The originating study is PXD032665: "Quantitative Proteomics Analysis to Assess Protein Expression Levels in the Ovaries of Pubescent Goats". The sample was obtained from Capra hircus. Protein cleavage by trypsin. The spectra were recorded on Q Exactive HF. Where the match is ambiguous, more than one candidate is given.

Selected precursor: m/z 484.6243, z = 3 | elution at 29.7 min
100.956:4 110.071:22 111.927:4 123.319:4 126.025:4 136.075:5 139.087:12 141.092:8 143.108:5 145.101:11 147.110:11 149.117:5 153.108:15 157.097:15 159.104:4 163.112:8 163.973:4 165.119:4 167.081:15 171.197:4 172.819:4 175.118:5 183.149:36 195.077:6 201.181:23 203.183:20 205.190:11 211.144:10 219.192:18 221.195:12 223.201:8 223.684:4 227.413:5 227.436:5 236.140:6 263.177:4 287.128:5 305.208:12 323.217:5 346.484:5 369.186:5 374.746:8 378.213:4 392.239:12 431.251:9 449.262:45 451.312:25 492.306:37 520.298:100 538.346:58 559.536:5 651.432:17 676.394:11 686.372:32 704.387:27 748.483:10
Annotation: y1 = 451.312; y2 = 538.346; y3 = 651.432; y4 = 748.483; y4^2+ = 374.746; b1 = 392.239; b2 = 449.262; b3 = 520.298; b5 = 704.387; b2-H2O = 431.251; b5-H2O = 686.372; a3 = 492.306; internal-PL-CO = 183.149; internal-PL = 211.144; intact tag = 305.208
Peptide call: [iTRAQ8plex]-SGAPSPLSK[iTRAQ8plex]
Confidence in the match: 99%
Alternatives: none
PTMs: an iTRAQ 8-plex tag on the N-terminus and an iTRAQ 8-plex tag on K9; Calculated mass: 1450.8605 Da; Share of listed intensity explained: 56%; Residues whose order the peaks leave open: P4-S5